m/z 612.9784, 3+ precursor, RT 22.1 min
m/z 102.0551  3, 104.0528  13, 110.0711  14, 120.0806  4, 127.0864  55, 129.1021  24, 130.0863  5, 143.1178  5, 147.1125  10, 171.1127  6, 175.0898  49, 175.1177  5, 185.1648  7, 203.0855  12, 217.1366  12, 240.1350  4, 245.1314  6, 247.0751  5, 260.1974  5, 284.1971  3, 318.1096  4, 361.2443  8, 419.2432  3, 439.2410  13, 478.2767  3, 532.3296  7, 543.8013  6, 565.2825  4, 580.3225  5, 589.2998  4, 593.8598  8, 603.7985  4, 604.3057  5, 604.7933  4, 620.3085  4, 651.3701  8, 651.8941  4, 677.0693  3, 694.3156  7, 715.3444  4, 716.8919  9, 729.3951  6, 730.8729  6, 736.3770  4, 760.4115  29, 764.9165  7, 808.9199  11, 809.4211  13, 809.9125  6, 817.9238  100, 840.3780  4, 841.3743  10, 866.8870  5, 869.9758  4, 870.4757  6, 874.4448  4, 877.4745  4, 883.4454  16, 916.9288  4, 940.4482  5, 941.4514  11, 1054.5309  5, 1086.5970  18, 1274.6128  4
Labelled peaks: 147.1125: y1 +K | 260.1974: y2 +I | 361.2443: y3 +T | 593.8598: y10++ | 651.3701: y11++ +D | 716.8919: y12++ +M | 760.4115: y13++ +S | 817.9238: y14++ +D | 883.4454: y15++ +M | 589.2998: y15+++ | 203.0855: b2 +AM | 318.1096: b3 +D | 129.1021: y1-H2O | 130.0863: y1-NH3 | 808.9199: y14-H2O++ | 874.4448: y15-H2O++ | 175.0898: a2 | 143.1178: GI-CO internal | 171.1127: GI internal | 247.0751: MD internal | 102.0551: imm E | 104.0528: imm M | 809.4211: y14-H2O++ isotope
Rank 1: AMDSMDLEREKGITIK
Confidence: near certain
Lower-ranked matches: none close
Theoretical neutral mass: 1835.9121 Da; Share of listed intensity explained: 55%; Bonds covered: 9 of 15; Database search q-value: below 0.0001; Protein match: Large ribosomal subunit assembly factor BipA (bipA, B2UQ24); Taxon: Akkermansia muciniphila; Order not shown by the fragments: L7-I13

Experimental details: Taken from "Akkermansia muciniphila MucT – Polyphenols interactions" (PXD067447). Organism(s): Akkermansia muciniphila ATCC BAA-835. The study examines how the gut bacterium Akkermansia muciniphila MucT adapts at the proteome level to dietary proanthocyanidins, with attention to iron acquisition and xenosiderophore uptake. Cultures were grown in basal medium with cranberry PACs, grape skin PACs, urolithin A or a vehicle control, in triplicate, and harvested after 12 and 21 hours. The digesting enzyme was trypsin. Recorded with HCD fragmentation (instrument: Orbitrap Exploris 480).